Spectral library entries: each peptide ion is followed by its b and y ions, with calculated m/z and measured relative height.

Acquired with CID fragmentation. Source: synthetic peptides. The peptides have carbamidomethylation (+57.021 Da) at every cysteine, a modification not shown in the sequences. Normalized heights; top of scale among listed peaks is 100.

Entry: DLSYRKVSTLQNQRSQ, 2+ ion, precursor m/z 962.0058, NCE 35
316.150 1 b3
390.210 1 y3
475.259 1 b8^2
479.214 1 b4
518.268 1 y4
531.270 1 y9^2
582.325 1 b10^2
632.311 2 y5
635.315 2 b5
644.852 1 y11^2
646.354 1 b11^2
703.375 1 b12^2
722.903 1 y12^2
760.370 2 y6
763.410 2 b6
767.405 1 b13^2
804.434 2 y13^2
845.455 5 b14^2
847.950 4 y14^2
862.478 2 b7
873.454 4 y7
888.971 4 b15^2
904.492 100 y15^2
949.510 1 b8
974.501 2 y8
1050.558 1 b9
1061.533 9 y9
1160.602 6 y10
1163.642 2 b10
1288.697 9 y11
1291.700 2 b11
1405.743 2 b12
1444.798 1 y12
1533.802 1 b13
1607.861 1 y13
1689.903 1 b14

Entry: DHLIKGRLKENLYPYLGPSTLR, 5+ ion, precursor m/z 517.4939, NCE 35
175.119 3 y1
195.129 1 y3^2
203.124 1 b5^3
222.131 1 b6^3
238.645 1 y4^2
240.134 1 b4^2
253.093 2 b2
274.164 1 b7^3
287.171 100 y5^2
288.203 10 y2
304.182 1 b5^2
315.682 49 y6^2
354.557 1 b9^3
366.177 1 b3
372.224 7 y7^2
389.251 13 y3
397.572 1 b10^3
410.743 1 b7^2
435.586 1 b11^3
467.285 1 b8^2
473.281 3 b12^3
476.283 28 y4
479.261 3 b4
527.635 8 b13^3
531.333 1 b9^2
550.966 3 y14^3
573.336 53 y5
583.814 1 y10^2
595.854 4 b10^2
607.356 2 b5
630.357 40 y6
640.356 2 y11^2
640.695 2 y16^3
659.702 1 y17^3
664.378 1 b6
697.377 1 y12^2
702.400 1 y18^3
703.393 1 b18^3
709.417 2 b12^2
732.404 1 b19^3
743.441 3 y7
761.899 1 y13^2
777.790 1 y20^3
790.949 3 b13^2
820.479 1 b7
823.476 1 y21^3
839.475 1 b14^2
906.504 1 y8
921.007 3 b15^2
933.563 1 b8
1003.557 1 y9

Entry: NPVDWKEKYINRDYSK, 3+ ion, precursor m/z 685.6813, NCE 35
199.108 1 y3^2
212.103 2 b2
234.145 3 y2
311.171 4 b3
334.672 1 y5^2
397.208 25 y3
426.198 6 b4
435.211 1 b7^2
448.235 2 y7^2
499.259 2 b8^2
512.235 3 y4
529.767 6 y8^2
580.790 4 b9^2
593.814 14 y9^2
612.278 6 b5
637.332 11 b10^2
658.336 50 y10^2
668.336 34 y5
694.354 2 b11^2
722.383 10 y11^2
740.373 4 b6
772.404 3 b12^2
782.379 7 y6
815.423 46 y12^2
829.918 39 b13^2
869.415 5 b7
872.936 100 y13^2
895.463 6 y7
911.450 7 b14^2
922.471 22 y14^2
954.966 7 b15^2
970.997 9 y15^2
997.510 2 b8
1058.526 5 y8
1160.573 1 b9
1186.621 1 y9
1273.658 1 b10
1315.664 1 y10

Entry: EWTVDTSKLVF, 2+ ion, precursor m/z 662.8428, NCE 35
265.155 9 y2
297.186 1 y5^2
316.129 4 b2
378.239 2 y3
405.224 1 y7^2
417.177 2 b3
474.227 2 b8^2
505.282 1 y9^2
506.334 4 y4
530.769 36 b9^2
580.303 100 b10^2
593.366 5 y5
598.322 1 y10^2
631.272 5 b5
694.413 4 y6
732.320 1 b6
809.440 16 y7
819.352 2 b7
908.509 6 y8
947.447 7 b8
1009.556 9 y9
1060.531 37 b9
1159.599 29 b10